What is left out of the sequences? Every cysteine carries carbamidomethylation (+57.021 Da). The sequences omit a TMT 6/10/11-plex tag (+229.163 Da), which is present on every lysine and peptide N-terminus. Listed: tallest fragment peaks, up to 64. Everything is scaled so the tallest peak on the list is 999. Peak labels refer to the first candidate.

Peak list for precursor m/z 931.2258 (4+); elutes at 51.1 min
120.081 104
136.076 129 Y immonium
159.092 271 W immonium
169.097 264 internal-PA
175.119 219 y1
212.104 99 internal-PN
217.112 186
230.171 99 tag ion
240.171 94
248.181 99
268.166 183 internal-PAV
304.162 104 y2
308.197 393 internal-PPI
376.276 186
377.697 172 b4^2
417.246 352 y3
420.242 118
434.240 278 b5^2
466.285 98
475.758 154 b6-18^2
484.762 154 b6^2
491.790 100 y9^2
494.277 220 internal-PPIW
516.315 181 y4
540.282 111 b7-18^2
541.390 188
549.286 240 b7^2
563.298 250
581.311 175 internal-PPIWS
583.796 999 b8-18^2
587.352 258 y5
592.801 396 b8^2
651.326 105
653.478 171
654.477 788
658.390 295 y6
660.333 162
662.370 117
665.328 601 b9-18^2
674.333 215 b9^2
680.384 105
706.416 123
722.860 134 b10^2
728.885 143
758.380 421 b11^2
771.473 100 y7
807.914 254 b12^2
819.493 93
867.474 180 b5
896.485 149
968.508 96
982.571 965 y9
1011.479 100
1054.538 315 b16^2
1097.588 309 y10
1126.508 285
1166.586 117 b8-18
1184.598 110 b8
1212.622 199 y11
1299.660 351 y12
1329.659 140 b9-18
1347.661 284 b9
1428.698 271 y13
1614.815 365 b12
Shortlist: {"IHCNITESYPAVPPIWSVESDDPNLAAVLER": 0.99}
PTMs: only the fixed ones
Molecular formula: C163[13C]4H258N41[15N]O52S
Calculated mass: 3720.8661 Da
Mass error: +2.2 ppm
Protein: E2 ubiquitin-conjugating enzyme (Ube2q1, F7FI50)
Protein's organism: Rattus norvegicus
Measured neutral mass: 3720.874 Da

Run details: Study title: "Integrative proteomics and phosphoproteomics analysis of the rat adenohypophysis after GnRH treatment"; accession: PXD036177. Sample source (organism): Rattus norvegicus. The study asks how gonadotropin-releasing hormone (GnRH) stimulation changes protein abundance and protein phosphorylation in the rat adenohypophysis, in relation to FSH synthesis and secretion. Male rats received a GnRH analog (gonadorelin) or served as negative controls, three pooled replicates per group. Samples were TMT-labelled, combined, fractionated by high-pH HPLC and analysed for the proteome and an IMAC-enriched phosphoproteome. The sample: material: adenohypophysis; multiplexed conditions: negative control and GnRH (gonadorelin) treated. The proteins were cleaved with trypsin. Instrument used: Q Exactive HF. Fragmentation used: HCD.